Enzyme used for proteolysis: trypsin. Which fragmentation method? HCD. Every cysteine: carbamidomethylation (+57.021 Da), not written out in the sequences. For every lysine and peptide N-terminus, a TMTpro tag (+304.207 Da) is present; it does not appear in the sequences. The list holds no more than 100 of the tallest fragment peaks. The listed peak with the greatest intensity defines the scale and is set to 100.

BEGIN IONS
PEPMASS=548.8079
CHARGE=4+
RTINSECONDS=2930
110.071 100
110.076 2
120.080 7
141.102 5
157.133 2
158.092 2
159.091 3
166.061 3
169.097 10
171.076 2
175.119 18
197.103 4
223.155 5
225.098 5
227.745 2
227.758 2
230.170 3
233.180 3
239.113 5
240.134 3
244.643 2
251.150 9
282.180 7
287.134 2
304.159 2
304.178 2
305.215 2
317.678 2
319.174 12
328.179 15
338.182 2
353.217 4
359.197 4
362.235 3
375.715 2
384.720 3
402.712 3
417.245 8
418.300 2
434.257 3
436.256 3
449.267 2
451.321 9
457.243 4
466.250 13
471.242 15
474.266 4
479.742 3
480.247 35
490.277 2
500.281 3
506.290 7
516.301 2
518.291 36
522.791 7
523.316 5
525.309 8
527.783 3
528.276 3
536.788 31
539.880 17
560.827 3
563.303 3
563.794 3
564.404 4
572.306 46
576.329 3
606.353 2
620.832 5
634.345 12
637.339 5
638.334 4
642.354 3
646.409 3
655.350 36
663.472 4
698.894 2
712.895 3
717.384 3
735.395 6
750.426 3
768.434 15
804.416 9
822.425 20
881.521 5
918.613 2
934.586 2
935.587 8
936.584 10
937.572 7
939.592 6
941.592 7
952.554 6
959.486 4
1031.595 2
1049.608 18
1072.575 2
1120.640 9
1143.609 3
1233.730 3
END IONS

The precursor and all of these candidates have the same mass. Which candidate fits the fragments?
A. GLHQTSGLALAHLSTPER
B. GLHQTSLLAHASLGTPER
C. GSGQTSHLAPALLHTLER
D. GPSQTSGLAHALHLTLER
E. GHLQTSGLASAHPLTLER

C; GSGQTSHLAPALLHTLER. Number of matched b and y ions: 3 for A, 3 for B, 29 for C, 11 for D and 5 for E.

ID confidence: very strong, 99%
Annotated peaks:
m/z 110.071: Imm-H
m/z 572.306: b9(2+)
m/z 655.350: y5
m/z 518.291: y4
m/z 480.247: b7(2+)
m/z 536.788: b8(2+)
m/z 822.425: b6
m/z 1049.608: y9
m/z 175.119: y1
m/z 768.434: y6
m/z 328.179: y5(2+)
m/z 471.242: b7-H2O(2+)
m/z 319.174: y5-H2O(2+)
m/z 634.345: b4
m/z 169.097: internal-AP
m/z 804.416: b6-H2O
m/z 1120.640: y10
m/z 251.150: internal-HL
m/z 417.245: y3
m/z 525.309: y9(2+)
m/z 282.180: internal-LAP
m/z 506.290: b3
m/z 735.395: b5
m/z 952.554: y8
m/z 881.521: y7
m/z 223.155: internal-HL-CO
m/z 141.102: internal-AP-CO
m/z 225.098: internal-SH
m/z 637.339: y5-H2O
m/z 620.832: b10(2+)
m/z 239.113: internal-HT
m/z 959.486: b7
m/z 353.217: internal-LAPA
m/z 197.103: internal-SH-CO
m/z 712.895: b12(2+)
m/z 528.276: b8-NH3(2+)
m/z 563.303: b9-H2O(2+)
m/z 240.134: internal-APA
m/z 362.235: b1
m/z 717.384: b5-H2O
m/z 1143.609: b9
m/z 500.281: y4-H2O
m/z 560.827: y10(2+)
m/z 527.783: b8-H2O(2+)
m/z 1233.730: y11
m/z 750.426: y6-H2O
m/z 384.720: y6(2+)
m/z 563.794: b9-NH3(2+)
m/z 516.301: y9-H2O(2+)
m/z 449.267: b2
m/z 338.182: internal-SHL
m/z 305.215: cleaved tag
m/z 606.353: a4
m/z 1031.595: y9-H2O
m/z 158.092: y1-NH3
m/z 375.715: y6-H2O(2+)
m/z 1072.575: b8
m/z 287.134: y2-NH3
m/z 304.159: y2